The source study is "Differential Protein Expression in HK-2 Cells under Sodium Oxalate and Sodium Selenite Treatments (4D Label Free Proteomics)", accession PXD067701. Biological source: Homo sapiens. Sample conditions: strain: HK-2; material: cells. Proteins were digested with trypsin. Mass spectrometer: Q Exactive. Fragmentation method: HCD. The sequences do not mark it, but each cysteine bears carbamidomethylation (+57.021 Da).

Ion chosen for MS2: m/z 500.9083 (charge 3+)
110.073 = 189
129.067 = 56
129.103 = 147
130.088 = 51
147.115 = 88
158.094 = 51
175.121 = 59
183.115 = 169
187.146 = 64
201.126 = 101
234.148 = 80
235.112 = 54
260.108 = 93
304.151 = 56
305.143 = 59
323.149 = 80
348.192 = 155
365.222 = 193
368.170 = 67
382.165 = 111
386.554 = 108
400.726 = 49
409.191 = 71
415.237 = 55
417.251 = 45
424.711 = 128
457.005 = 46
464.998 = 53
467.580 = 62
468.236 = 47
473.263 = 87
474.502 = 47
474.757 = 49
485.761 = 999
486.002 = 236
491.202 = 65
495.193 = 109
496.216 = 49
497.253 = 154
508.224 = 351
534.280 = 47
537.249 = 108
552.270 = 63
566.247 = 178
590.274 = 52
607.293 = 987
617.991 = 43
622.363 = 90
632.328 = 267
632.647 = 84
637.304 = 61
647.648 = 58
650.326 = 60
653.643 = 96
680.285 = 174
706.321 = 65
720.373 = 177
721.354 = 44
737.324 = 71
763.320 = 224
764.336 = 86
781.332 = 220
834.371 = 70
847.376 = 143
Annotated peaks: Imm-H at 110.073, y1-H2O at 129.103, y1-NH3 at 130.088, y1 at 147.115, a2 at 158.094, y2 at 234.148, y5^2+ at 304.151, b3-H2O at 305.143, b3 at 323.149, y3 at 348.192, b8-H2O^2+ at 382.165, y8^2+ at 468.236, y4-NH3 at 491.202, b10^2+ at 497.253, y4 at 508.224, y10-H2O^2+ at 552.270, y5-NH3 at 590.274, y5 at 607.293, b7 at 680.285, y6 at 720.373, b8-H2O at 763.320, b8 at 781.332
ID: NAHGDANTIVCNSK, very strong
Mods: only the fixed ones; Elemental formula: C59H97N21O23S; Calculated mass: 1499.6787 Da; Bond coverage: 9 of 13; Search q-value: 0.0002; Source protein: Galectin-1 (LGALS1, P09382); Taxon: Homo sapiens; Specificity: one end was not made by the enzyme